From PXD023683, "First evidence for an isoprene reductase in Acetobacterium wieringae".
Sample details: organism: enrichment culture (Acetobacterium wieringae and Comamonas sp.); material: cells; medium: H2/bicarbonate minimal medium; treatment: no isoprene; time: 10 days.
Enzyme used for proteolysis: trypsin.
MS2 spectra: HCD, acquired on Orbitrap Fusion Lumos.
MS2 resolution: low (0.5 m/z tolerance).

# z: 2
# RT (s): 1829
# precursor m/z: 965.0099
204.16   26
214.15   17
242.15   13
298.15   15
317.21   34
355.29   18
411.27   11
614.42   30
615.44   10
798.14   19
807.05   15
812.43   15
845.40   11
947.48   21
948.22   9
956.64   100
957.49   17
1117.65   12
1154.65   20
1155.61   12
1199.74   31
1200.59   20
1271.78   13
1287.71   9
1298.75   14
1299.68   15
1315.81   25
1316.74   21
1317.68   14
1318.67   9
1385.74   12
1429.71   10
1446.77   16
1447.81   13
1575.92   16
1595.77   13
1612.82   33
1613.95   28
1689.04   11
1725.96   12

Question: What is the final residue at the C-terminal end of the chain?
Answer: Lysine (K).

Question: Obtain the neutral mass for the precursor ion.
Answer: 1928.005 Da, calculated as (m/z − 1.00728) × 2.

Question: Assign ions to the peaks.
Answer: 204.16: y2 | 317.21: y3 | 614.42: y6 | 812.43: y8 | 1154.65: y11 | 1317.68: y12 | 1446.77: y13 | 242.15: b2 | 355.29: b3 | 1117.65: b9 | 1315.81: b11 | 1612.82: b14 | 807.05: b14++ | 1725.96: b15 | 1299.68: y12-H2O | 1429.71: y13-NH3 | 1298.75: b11-NH3 | 1595.77: b14-NH3 | 214.15: a2 | 1287.71: a11 | 615.44: y6 isotope | 1155.61: y11 isotope | 1316.74: b11 isotope | 1318.67: y12 isotope | 1447.81: y13 isotope | 1613.95: b14 isotope

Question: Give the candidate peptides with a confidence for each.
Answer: QLLQEYGREPTPAEIGK
Confidence in the match: 0.99
Runners-up: none close

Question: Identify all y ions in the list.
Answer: y2, y3, y6, y8, y11, y12 and y13.